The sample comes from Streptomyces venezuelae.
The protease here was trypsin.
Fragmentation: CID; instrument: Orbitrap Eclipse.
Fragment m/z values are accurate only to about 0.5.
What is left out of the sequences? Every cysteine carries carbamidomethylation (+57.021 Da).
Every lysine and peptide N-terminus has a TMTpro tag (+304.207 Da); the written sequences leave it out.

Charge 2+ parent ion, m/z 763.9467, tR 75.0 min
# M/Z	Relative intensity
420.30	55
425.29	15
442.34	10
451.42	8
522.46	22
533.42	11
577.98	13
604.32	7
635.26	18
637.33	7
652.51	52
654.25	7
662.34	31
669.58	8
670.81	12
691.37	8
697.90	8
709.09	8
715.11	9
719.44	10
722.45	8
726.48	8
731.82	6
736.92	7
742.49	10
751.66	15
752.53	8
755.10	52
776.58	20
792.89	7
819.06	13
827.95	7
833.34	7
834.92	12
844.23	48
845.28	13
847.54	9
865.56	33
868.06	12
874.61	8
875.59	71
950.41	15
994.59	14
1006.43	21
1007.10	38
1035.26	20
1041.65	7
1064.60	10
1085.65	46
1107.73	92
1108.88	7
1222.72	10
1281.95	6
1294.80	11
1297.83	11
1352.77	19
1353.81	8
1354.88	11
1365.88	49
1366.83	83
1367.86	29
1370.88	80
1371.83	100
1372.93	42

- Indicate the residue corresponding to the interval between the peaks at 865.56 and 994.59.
  Between the peaks lies a gap of 129.03, matching glutamate (E), for which the residue mass is 129.04.

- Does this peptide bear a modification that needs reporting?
  No, none.

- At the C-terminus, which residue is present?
  Arginine, symbol R.

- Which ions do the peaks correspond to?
  * 442.34 = y4
* 652.51 = y6
* 751.66 = y7
* 865.56 = y8
* 994.59 = y9
* 1107.73 = y10
* 420.30 = b1
* 533.42 = b2
* 662.34 = b3
* 776.58 = b4
* 875.59 = b5
* 1085.65 = b7
* 1281.95 = b9
* 1352.77 = b10
* 425.29 = y4-NH3
* 847.54 = a5 or y8-H2O
* 755.10 = precursor-H2O++
* 752.53 = y7 M+1
* 1108.88 = y10 M+1
* 1353.81 = b10 M+1

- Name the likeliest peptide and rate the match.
  DLENVPLPVAR (confidence 0.99)

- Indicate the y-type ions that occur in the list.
  y4, y6, y7, y8, y9 and y10.

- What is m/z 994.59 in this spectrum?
  m/z 994.59, ion y9, the last 9 residues (ENVPLPVAR), charge 1+.